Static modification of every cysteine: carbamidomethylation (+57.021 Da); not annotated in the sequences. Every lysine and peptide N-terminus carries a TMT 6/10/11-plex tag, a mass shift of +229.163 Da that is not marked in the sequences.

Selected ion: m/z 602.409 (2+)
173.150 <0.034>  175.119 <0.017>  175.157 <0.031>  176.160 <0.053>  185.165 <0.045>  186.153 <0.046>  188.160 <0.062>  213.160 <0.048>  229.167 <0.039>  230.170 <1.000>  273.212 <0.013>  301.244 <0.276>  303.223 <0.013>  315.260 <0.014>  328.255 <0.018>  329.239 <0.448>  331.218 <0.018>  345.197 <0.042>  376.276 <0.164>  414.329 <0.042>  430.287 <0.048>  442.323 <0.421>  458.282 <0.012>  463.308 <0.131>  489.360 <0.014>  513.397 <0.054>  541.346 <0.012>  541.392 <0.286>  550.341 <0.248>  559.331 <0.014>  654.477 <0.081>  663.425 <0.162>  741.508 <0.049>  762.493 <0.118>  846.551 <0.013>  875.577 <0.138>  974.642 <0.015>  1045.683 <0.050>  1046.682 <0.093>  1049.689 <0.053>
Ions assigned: [(376.276, "y1"), (463.308, "y2"), (550.341, "y3"), (663.425, "y4"), (762.493, "y5"), (875.577, "y6"), (329.239, "b1"), (442.323, "b2"), (541.392, "b3"), (654.477, "b4"), (741.508, "b5"), (301.244, "a1"), (414.329, "a2"), (513.397, "a3"), (185.165, "LV-28 internal"), (213.160, "LV internal"), (230.170, "intact tag")]
Match: VLVISSK (99%)
Calculated monoisotopic mass: 1202.8004 Da
Matched intensity: 84%
Bonds covered: 6 of 6
From protein: DnaJ homolog subfamily A member 4 (Dnaja4, Q9JMC3)
Position in protein: 285-291
Species: Mus musculus
Measured neutral mass: 1202.803 Da
Order taken from the database: none

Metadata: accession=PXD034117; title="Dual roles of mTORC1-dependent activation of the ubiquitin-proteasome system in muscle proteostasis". The sample material stems from Mus musculus. Sample conditions: material: skeletal muscle. For digestion, trypsin was used. Instrument for these spectra: Q Exactive HF.